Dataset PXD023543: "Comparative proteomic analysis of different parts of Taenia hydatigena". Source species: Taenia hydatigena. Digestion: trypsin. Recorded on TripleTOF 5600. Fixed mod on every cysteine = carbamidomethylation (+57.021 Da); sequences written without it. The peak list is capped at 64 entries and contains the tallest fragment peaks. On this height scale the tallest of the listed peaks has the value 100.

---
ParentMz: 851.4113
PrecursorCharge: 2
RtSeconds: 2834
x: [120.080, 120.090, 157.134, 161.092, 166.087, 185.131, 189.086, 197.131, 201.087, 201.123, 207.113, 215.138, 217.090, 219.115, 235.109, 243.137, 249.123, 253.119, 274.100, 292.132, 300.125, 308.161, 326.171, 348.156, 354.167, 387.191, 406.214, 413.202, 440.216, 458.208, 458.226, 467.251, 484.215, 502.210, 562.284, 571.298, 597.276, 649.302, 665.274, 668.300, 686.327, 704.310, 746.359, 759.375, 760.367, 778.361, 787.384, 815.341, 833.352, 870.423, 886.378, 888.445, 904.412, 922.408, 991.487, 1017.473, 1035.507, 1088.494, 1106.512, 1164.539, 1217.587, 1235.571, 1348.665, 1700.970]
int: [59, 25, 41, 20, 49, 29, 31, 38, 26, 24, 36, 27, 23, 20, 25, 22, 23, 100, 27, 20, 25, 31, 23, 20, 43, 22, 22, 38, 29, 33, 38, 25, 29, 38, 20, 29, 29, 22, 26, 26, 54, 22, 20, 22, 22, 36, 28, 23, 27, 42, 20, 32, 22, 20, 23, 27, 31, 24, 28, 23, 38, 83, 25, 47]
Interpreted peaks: Imm-F 120.080 | a2 157.134 | int(TS-CO) 161.092 | y1 166.087 | b2 185.131 | int(TS) 189.086 | int(AE) 201.087 | int(IS) 201.123 | int(LT) 215.138 | int(FA) 219.115 | y2-H2O 235.109 | int(TF) 249.123 | y2 253.119 | int(FAE) 348.156 | y3 354.167 | int(ISGE) 387.191 | b5-H2O 440.216 | b5 458.226 | y4 467.251 | b8 787.384 | b9-H2O 870.423 | b10 1035.507 | b12 1235.571 | b13 1348.665
Call: AISGELDTTFAELTSF (prob. 0.99)
Molecular formula: C76H116N16O28
Mass error: -3.8 ppm
Backbone bonds with an ion: 8 of 15
Measured neutral mass: 1700.808 Da
Order not shown by the fragments: A1-I2, S3-E5, L6-T8, T9-F10, A11-E12